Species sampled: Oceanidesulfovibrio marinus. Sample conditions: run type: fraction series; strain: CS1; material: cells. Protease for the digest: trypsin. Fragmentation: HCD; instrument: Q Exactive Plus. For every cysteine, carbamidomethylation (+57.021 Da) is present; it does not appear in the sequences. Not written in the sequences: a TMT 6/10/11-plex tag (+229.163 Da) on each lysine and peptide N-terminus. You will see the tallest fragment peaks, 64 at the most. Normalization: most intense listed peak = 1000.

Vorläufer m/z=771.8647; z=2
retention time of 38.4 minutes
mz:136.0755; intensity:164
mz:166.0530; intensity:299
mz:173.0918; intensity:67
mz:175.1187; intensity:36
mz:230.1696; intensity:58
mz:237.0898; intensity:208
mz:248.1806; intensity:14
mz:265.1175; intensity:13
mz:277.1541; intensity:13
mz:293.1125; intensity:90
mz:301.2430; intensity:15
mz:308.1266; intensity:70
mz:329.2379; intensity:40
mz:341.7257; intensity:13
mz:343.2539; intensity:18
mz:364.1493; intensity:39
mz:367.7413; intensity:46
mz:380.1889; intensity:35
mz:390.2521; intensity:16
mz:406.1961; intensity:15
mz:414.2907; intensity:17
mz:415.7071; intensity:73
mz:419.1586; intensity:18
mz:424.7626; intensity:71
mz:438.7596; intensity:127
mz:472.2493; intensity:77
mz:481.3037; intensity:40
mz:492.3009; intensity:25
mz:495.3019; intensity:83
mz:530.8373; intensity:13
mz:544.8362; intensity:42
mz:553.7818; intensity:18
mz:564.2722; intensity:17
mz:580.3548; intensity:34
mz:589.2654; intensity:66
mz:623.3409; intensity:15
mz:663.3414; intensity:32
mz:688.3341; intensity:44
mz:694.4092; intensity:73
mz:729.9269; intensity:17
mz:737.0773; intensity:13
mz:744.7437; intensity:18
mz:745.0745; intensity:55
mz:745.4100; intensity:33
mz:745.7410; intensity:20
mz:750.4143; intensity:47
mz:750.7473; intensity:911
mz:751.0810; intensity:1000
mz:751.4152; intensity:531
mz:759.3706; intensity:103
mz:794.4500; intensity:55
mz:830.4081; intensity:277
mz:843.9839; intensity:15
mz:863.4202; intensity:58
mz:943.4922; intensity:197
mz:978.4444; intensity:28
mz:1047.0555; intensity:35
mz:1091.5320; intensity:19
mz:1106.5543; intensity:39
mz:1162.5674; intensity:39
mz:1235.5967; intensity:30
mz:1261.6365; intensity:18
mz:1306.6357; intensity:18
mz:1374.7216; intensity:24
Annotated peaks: 136.0755 (Y immonium); 166.0530 (y1); 173.0918 (y2-CH4SO); 230.1696 (cleaved tag); 237.0898 (y2); 308.1266 (y3); 364.1493 (internal YEA); 406.1961 (internal IYE); 419.1586 (y4-H2O); 589.2654 (b3); 688.3341 (b4); 759.3706 (b5); 830.4081 (b6); 943.4922 (b7); 1106.5543 (b8); 1235.5967 (b9); 1306.6357 (b10)
Peptide candidates:
  DEDVAAIYEAAM(ox) | 99%
PTMs: oxidation on M12
Chemical formula: C63[13C]4H104N13[15N]O25S
Calculated mass: 1541.7122 Da
Precursor error: +1.7 ppm
Explained intensity: 30%
Protein match: Iron-containing alcohol dehydrogenase (DQK91_21595, A0A6P1Z9T4)
Taxon: Oceanidesulfovibrio marinus
Neutral mass: 1541.715 Da